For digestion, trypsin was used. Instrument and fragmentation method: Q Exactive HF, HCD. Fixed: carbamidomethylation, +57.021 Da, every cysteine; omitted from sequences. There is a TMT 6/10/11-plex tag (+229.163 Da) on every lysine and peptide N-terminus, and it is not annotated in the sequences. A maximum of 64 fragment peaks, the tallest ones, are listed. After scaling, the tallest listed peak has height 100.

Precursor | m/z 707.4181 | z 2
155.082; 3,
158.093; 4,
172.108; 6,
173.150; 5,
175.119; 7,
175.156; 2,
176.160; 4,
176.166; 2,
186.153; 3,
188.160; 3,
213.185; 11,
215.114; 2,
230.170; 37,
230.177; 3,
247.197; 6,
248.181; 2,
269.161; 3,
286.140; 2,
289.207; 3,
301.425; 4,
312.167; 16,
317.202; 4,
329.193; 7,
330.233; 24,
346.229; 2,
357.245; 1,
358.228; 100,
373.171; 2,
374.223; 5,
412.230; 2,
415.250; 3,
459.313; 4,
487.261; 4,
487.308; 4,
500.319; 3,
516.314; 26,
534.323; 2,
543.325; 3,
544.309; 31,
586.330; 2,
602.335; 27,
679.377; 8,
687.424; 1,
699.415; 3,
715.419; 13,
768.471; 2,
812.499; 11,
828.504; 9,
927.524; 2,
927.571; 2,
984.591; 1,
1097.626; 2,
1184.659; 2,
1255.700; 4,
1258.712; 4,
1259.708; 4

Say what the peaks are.
  175.119 y1
  329.193 y3
  487.261 y5
  586.330 y6
  699.415 y7
  812.499 y8
  927.524 y9
  1097.626 y11
  317.202 b1
  374.223 b2
  487.308 b3
  602.335 b4
  715.419 b5
  828.504 b6
  927.571 b7
  984.591 b8
  158.093 y1-NH3
  215.114 y2-NH3
  312.167 y3-NH3
  412.230 y4-H2O
  289.207 a1
  346.229 a2
  459.313 a3
  687.424 a5
  286.140 int. GID
  230.170 cleaved tag

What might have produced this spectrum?
SGIDILVGTPGR [very high, 99%]